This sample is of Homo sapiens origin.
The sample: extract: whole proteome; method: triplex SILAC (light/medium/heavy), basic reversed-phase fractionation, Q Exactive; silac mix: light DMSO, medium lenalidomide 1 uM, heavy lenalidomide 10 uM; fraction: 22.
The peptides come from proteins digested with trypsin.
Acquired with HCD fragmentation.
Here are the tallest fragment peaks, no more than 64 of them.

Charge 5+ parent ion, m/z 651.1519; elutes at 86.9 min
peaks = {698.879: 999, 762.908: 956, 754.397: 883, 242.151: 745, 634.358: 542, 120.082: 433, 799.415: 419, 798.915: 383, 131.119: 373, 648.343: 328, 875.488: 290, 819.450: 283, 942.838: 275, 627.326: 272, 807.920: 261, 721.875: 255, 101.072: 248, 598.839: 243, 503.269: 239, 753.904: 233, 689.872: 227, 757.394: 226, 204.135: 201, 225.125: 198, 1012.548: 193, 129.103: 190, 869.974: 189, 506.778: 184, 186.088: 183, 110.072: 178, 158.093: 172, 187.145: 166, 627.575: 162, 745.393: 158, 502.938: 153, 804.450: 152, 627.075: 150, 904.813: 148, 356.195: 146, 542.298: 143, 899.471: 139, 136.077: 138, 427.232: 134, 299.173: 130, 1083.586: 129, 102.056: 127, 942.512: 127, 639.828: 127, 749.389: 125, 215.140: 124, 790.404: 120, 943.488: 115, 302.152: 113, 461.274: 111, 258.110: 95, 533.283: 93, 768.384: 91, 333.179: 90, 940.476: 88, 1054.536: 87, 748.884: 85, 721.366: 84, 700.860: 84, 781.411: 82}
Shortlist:
- LQNALNEQRVEFATLQEALAHALTEKEGK | almost certain, 99%
PTMs: none
Theoretical neutral mass: 3250.6946 Da
Bond coverage: 19 of 28
Protein match: Nuclear mitotic apparatus protein 1 (NUMA1, Q14980)
Residues: 1034-1062
Measured neutral mass: 3250.723 Da
Peak assignments: y13++ at 698.88, y14++ at 762.91, y14-NH3++ at 754.40, b2 at 242.15, y12++ at 634.36, Imm-F at 120.08, b14-H2O++ iso1 at 799.42, b14-H2O++ at 798.92, b11++ at 648.34, y8 at 875.49, y15++ at 819.45, b14++ at 807.92, b12++ at 721.88, Imm-Q at 101.07, y11++ at 598.84, y14-H2O++ at 753.90, y13-H2O++ at 689.87, b13++ at 757.39, y2 at 204.14, b2-NH3 at 225.13, y9 at 1012.55, y1-H2O at 129.10, y16++ at 869.97, y9++ at 506.78, NA internal at 186.09, Imm-H at 110.07, NA-CO internal at 158.09, TL-CO internal at 187.15, y7 at 804.45, y24+++ at 904.81, b3 at 356.20, y10++ at 542.30, b4 at 427.23, NAL internal at 299.17, y10 at 1083.59, Imm-E at 102.06, y25+++ at 942.51, b11-NH3++ at 639.83, b13-NH3++ iso1 at 749.39, TL internal at 215.14, y4 at 461.27, EQ internal at 258.11, y3 at 333.18, b13-NH3++ at 748.88